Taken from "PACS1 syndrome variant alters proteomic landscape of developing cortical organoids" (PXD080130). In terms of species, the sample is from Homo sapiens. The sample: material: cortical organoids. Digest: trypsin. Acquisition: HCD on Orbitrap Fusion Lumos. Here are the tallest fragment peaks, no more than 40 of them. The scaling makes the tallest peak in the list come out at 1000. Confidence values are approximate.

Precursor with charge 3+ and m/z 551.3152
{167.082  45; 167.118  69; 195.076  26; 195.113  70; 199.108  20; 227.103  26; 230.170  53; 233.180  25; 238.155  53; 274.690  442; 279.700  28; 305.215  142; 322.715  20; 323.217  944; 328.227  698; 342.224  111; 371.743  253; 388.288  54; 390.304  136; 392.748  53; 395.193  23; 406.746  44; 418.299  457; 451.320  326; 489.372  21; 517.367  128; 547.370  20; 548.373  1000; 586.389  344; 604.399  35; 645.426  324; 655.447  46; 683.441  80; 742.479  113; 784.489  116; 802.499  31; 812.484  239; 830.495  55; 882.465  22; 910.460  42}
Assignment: [TMTpro]-LVS[Phospho]PEPPPK[TMTpro] [99%]
Mods: a TMTpro tag on the N-terminus, phosphorylation on S3 and a TMTpro tag on K9
Formula: C61[13C]14H125N12[15N]4O22P
Theoretical neutral mass: 1650.9243 Da
Mass error: -0.3 ppm
Intensity explained: 77%
Source protein: Band 4.1-like protein 1 (EPB41L1, Q9H4G0)
Residues: 376-384
Order not fixed by the main ion series: S3-E5
What each peak is: int(PP-CO) at 167.118 | int(PP) at 195.113 | int(PE-CO) at 199.108 | int(PE) at 227.103 | y2(2+) at 274.690 | cleaved tag at 305.215 | y3(2+) at 323.217 | y4(2+) at 371.743 | a1 at 390.304 | b1 at 418.299 | y1 at 451.320 | a2 at 489.372 | b2 at 517.367 | y2 at 548.373 | b3-H3PO4 at 586.389 | y3 at 645.426 | b4-H3PO4 at 683.441 | y4 at 742.479 | b5-H3PO4 at 812.484 | a5 at 882.465 | b5 at 910.460